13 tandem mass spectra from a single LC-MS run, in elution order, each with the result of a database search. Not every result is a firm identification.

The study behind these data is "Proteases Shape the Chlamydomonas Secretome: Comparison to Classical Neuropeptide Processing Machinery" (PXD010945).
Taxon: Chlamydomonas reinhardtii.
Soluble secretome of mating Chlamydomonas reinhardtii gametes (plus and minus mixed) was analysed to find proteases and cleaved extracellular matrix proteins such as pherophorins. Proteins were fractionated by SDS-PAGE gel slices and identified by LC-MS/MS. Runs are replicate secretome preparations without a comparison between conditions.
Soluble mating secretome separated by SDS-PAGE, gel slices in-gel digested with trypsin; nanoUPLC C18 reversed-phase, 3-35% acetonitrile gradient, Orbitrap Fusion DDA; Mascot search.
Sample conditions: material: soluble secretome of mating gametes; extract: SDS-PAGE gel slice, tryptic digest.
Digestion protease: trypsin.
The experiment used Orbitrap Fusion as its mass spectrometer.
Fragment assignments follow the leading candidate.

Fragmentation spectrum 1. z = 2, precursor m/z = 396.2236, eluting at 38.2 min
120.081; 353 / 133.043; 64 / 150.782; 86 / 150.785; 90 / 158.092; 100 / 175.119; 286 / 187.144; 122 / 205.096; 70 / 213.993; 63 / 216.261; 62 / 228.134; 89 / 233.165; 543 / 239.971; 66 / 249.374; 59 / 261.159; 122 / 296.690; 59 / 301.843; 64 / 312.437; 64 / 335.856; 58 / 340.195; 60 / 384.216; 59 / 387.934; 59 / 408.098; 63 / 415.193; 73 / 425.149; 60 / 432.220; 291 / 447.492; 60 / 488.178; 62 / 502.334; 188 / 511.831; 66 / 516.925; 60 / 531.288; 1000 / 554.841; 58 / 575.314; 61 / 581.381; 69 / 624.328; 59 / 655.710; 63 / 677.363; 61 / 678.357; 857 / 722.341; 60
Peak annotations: no assignments
Candidate: no peptide assigned
Precursor neutral mass: 790.433 Da

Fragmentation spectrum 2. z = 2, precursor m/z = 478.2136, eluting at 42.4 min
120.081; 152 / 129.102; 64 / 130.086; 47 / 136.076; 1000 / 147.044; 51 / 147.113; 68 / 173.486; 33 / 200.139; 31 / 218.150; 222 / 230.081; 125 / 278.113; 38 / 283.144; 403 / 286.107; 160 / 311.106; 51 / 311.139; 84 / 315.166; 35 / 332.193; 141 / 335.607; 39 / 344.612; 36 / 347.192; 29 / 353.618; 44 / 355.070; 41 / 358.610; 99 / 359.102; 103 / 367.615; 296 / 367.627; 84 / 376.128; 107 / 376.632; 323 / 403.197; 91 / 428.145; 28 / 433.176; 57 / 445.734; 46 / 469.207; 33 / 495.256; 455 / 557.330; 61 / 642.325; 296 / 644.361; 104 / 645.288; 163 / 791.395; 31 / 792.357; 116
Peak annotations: no assignments
Candidate: not identified
Precursor neutral mass: 954.413 Da

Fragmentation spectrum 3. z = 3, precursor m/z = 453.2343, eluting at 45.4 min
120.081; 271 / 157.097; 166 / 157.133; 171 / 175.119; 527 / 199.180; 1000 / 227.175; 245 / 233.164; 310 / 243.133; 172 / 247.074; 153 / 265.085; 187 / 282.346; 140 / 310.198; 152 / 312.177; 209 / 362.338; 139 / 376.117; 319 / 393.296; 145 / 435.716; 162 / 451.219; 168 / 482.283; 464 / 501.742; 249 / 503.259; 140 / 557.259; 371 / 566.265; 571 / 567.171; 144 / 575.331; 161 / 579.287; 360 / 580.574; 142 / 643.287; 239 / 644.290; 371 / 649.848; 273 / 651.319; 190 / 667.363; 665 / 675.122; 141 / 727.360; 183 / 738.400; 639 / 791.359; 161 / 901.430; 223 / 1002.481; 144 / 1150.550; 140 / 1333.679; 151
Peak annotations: no assignments
Candidate: no peptide assigned
Precursor neutral mass: 1356.681 Da

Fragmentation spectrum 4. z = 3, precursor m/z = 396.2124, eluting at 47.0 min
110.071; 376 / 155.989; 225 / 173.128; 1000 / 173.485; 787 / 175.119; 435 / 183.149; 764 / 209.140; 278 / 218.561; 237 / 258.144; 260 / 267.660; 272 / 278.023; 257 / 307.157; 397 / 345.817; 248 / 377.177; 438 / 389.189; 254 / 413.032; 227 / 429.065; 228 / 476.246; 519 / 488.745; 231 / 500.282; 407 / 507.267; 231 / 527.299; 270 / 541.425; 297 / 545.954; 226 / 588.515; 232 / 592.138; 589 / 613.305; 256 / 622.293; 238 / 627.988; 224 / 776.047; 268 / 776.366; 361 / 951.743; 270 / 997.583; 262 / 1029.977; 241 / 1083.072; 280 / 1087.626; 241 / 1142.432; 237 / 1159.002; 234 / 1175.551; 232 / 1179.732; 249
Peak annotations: no assignments
Candidate: not identified
Precursor neutral mass: 1185.615 Da

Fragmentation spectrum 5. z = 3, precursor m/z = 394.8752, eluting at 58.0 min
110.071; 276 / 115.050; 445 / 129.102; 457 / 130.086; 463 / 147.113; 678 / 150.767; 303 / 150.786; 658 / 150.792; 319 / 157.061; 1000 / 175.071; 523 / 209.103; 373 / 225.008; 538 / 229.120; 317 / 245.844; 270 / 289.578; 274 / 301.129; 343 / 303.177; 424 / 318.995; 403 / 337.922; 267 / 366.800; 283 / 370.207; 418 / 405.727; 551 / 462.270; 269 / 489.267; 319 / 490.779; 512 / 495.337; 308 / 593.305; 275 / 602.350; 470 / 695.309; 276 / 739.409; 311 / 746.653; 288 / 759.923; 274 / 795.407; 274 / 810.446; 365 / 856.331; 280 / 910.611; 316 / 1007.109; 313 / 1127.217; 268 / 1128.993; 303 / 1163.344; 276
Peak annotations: no assignments
Candidate: no peptide assigned
Precursor neutral mass: 1181.604 Da

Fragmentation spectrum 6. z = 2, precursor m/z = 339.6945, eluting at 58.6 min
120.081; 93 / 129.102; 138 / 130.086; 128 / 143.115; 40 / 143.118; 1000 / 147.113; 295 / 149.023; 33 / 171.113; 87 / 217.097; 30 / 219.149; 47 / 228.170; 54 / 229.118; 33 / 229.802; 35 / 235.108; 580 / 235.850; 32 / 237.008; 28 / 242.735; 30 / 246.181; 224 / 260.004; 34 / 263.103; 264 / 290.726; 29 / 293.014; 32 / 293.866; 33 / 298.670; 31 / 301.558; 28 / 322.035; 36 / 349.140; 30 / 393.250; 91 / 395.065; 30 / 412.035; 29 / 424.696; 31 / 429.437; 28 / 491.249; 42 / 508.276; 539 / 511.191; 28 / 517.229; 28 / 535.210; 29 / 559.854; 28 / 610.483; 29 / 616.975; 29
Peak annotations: no assignments
Candidate: unidentified
Precursor neutral mass: 677.374 Da

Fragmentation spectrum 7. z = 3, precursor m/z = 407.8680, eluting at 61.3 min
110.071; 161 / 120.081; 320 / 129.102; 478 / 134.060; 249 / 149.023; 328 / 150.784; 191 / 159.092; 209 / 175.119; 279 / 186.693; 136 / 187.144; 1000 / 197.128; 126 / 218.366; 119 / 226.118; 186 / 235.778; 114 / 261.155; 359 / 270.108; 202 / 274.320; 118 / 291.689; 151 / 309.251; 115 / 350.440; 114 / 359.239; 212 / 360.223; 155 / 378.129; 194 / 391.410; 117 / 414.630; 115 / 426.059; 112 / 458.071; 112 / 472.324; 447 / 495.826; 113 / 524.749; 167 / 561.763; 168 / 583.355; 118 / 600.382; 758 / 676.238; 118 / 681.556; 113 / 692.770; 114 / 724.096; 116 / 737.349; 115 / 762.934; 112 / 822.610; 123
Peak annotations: no assignments
Candidate: unknown
Precursor neutral mass: 1220.582 Da

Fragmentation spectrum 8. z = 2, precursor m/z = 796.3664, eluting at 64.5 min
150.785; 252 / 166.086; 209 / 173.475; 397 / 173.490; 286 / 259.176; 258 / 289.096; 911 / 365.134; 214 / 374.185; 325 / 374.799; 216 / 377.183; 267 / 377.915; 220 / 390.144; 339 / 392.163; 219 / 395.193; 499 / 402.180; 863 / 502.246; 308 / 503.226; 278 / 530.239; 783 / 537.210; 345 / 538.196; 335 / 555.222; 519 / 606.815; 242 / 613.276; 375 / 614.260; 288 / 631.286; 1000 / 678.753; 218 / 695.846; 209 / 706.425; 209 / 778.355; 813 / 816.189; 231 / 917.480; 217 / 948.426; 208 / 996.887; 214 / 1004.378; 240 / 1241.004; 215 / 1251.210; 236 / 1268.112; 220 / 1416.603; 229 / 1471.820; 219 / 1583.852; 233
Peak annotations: no assignments
Candidate: unidentified
Precursor neutral mass: 1590.718 Da

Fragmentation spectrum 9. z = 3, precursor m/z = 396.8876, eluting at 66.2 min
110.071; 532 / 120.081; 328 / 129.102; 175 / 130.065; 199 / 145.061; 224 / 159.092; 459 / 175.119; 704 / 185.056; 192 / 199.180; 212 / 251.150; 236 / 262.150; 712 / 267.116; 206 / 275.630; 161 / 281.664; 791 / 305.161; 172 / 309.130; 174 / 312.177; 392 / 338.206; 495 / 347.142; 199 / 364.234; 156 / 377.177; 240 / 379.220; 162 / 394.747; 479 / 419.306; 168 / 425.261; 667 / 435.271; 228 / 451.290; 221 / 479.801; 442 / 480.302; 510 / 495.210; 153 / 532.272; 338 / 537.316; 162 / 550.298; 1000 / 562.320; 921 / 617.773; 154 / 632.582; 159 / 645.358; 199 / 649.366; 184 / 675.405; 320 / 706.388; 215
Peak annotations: no assignments
Candidate: unidentified
Precursor neutral mass: 1187.641 Da

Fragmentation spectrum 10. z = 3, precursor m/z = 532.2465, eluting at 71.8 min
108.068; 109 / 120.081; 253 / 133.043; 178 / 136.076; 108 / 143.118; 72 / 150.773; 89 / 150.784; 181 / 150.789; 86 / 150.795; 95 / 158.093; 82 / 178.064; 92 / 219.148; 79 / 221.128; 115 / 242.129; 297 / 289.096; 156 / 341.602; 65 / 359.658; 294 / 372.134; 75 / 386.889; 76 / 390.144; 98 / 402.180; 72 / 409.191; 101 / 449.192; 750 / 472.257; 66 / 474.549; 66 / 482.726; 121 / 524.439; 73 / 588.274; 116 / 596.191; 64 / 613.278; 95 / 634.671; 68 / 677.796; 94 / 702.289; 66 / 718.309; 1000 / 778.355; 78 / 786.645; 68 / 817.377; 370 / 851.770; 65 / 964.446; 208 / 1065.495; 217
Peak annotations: no assignments
Candidate: none found
Precursor neutral mass: 1593.718 Da

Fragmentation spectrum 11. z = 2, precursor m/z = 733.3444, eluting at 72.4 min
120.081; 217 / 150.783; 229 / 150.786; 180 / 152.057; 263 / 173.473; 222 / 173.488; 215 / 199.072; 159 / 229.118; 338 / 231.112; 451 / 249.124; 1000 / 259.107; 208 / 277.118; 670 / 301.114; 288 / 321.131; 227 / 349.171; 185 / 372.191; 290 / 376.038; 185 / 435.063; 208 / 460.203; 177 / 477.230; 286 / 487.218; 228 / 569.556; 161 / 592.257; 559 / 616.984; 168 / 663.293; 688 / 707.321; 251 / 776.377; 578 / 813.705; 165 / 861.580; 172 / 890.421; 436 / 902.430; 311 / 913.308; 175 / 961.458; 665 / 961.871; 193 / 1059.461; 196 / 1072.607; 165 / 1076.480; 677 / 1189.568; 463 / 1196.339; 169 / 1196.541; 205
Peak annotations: no assignments
Candidate: no reliable match
Precursor neutral mass: 1464.674 Da

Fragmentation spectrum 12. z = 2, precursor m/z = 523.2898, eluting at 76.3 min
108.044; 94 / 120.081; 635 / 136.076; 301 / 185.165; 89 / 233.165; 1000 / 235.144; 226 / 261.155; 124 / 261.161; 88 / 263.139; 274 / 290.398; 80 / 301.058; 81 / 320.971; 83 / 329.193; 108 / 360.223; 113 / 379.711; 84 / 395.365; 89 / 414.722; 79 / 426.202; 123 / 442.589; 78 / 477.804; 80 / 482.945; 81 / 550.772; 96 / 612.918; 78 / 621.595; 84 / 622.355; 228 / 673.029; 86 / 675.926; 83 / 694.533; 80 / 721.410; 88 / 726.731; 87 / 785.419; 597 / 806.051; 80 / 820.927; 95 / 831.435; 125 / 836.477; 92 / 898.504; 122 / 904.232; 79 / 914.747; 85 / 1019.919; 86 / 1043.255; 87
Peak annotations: no assignments
Candidate: no peptide assigned
Precursor neutral mass: 1044.565 Da

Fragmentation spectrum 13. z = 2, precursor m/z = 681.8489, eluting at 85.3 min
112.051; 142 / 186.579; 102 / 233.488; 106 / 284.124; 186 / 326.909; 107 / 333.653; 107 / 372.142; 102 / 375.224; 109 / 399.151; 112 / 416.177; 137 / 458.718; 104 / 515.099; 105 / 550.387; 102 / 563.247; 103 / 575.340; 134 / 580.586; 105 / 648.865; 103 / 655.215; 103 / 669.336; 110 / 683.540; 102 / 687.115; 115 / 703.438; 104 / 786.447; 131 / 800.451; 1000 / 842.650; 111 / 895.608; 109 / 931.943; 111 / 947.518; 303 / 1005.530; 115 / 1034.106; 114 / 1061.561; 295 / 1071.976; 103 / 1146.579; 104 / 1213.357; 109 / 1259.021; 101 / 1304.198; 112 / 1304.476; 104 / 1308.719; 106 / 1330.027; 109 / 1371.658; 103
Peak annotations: no assignments
Candidate: unidentified
Precursor neutral mass: 1361.683 Da